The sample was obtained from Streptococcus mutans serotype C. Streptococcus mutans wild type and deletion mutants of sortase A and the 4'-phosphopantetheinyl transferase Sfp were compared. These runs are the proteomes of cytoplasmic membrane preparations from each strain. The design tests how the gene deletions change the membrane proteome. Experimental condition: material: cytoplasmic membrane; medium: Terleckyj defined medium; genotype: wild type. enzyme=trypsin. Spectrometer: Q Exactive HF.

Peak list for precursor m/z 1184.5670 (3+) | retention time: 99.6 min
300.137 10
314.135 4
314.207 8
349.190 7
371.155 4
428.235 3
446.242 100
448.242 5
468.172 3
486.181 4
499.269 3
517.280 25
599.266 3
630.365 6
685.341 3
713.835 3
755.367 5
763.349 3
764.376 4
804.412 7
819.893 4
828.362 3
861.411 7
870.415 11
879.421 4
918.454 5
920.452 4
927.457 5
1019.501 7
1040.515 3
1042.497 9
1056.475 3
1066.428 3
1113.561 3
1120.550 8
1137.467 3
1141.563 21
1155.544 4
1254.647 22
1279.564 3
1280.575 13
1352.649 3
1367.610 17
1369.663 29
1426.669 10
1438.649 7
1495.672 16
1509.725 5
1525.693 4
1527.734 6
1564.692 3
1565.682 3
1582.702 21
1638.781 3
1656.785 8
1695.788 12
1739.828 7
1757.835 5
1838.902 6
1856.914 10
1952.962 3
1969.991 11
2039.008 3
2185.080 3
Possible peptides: {"TIVFNTNHDVLDGTETVISGASC[Carbamidomethyl]TTNC[Propionamide]LAPMAK": "90%"}
Molecular formula: C149H243N41O53S3
Calculated monoisotopic mass: 3550.6742 Da
Matched intensity: 85%
Order not fixed by the main ion series: T1-V3, F4-D9, G13-T14, M31-K33
Interpreted peaks: 446.24 [y4], 1369.66 [b12], 517.28 [y5], 1254.65 [b11], 1141.56 [b10], 1582.70 [y15], 1367.61 [y12], 1495.67 [y14], 1280.58 [y11], 1695.79 [y16], 870.42 [b16-H2O^2], 1969.99 [b18], 1856.91 [b17], 300.14 [internal APM], 1042.50 [b9], 1656.79 [b15], 314.21 [b3], 1120.55 [y10], 1739.83 [b16-H2O], 804.41 [y7], 1438.65 [y13], 349.19 [y3], 1019.50 [y9], 1838.90 [b17-H2O], 1527.73 [b14], 630.37 [y6], 755.37 [b14-H2O^2], 1757.84 [b16], 918.45 [y8], 1509.73 [b14-H2O], 819.89 [b15-H2O^2], 879.42 [b16^2], 764.38 [b14^2], 2185.08 [b21], 1565.68 [y15-NH3], 685.34 [b12^2], 1113.56 [a10], 1952.96 [b18-NH3], 1564.69 [y15-H2O], 2039.01 [b19-H2O], 1352.65 [b12-NH3], 1638.78 [b15-H2O], 428.24 [y4-H2O]